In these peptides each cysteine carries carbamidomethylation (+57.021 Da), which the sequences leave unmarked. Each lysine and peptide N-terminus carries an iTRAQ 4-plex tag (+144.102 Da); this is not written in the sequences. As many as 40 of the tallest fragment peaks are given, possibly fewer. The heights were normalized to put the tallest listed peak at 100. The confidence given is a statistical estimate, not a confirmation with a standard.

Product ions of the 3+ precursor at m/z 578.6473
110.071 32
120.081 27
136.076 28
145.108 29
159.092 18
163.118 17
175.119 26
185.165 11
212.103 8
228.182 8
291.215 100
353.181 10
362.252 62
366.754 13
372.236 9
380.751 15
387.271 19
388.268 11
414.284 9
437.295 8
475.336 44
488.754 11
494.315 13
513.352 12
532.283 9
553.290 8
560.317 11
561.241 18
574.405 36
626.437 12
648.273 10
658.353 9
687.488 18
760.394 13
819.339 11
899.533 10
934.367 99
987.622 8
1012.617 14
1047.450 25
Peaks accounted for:
291.215	y1
362.252	y2
475.336	y3
574.405	y4
687.488	y5
561.241	b3
648.273	b4
819.339	b6
934.367	b7
1047.450	b8
1012.617	y8-NH3
159.092	imm. W
145.108	intact tag
Suggested sequence: WDDSGNDIIVLAK (confident)
Chemical formula: C72[13C]6H124N18[15N]2O24 | Calculated mass: 1732.9239 Da | Precursor error: -2.2 ppm | Matched intensity: 57% | Bonds covered: 9 of 12 | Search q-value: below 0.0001 | Neutral mass: 1732.920 Da | Residues the ladder does not order: W1-D3, G5-N6

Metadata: organism=Mus musculus. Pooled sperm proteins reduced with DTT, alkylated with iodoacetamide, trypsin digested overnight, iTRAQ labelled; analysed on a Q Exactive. Recorded for this sample: material: sperm; itraq mix: Cmtm4 knockout and wild type. Protease for the digest: trypsin. Source instrument: Q Exactive.